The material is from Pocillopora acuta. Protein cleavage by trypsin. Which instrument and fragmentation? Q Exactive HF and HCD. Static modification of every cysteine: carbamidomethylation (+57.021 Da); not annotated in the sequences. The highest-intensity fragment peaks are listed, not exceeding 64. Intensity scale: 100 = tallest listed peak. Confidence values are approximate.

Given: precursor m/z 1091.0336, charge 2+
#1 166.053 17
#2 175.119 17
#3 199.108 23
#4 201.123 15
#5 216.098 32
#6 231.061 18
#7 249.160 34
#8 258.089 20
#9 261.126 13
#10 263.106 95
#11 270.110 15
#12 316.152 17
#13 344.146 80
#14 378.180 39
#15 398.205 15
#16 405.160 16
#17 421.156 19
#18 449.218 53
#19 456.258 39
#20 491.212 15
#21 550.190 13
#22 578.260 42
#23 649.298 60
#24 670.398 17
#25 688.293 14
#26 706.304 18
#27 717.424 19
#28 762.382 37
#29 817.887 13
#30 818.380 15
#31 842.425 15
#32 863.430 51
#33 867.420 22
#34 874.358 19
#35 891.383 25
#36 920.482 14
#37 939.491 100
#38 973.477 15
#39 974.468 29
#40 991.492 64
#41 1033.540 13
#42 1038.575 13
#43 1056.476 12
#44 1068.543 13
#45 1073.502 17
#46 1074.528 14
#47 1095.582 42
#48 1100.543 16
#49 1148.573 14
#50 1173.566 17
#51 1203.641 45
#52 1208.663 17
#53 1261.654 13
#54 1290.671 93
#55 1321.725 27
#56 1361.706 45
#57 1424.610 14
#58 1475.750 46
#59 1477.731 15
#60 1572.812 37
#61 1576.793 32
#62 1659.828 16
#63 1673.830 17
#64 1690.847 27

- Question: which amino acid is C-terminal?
  That is lysine (K).

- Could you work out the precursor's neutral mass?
  That works out to 2180.053 Da: (m/z − 1.00728) × 2.

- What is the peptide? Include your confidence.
  DDLFNTNASIVQTLAEACAK
Match confidence: 99%

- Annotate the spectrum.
  m/z 201.123: y2-NH3+
m/z 216.098: internal NT
m/z 231.061: b2+
m/z 316.152: a3+
m/z 344.146: b3+
m/z 378.180: y3+
m/z 449.218: y4+
m/z 491.212: b4+
m/z 578.260: y5+
m/z 649.298: y6+
m/z 688.293: b6-H2O+
m/z 706.304: b6+
m/z 762.382: y7+
m/z 863.430: y8+
m/z 874.358: b8-NH3+
m/z 891.383: b8+
m/z 973.477: y9-H2O+
m/z 974.468: y9-NH3+
m/z 991.492: y9+
m/z 1203.641: y11+
m/z 1290.671: y12+
m/z 1361.706: y13+
m/z 1475.750: y14+
m/z 1576.793: y15+
m/z 1673.830: y16-NH3+
m/z 1690.847: y16+

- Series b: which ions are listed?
  b2, b3, b4, b6 and b8.

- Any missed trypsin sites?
  Zero.

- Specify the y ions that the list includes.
  y3, y4, y5, y6, y7, y8, y9, y11, y12, y13, y14, y15 and y16.

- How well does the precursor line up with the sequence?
  Expected m/z 1091.0283; deviation +4.9 ppm.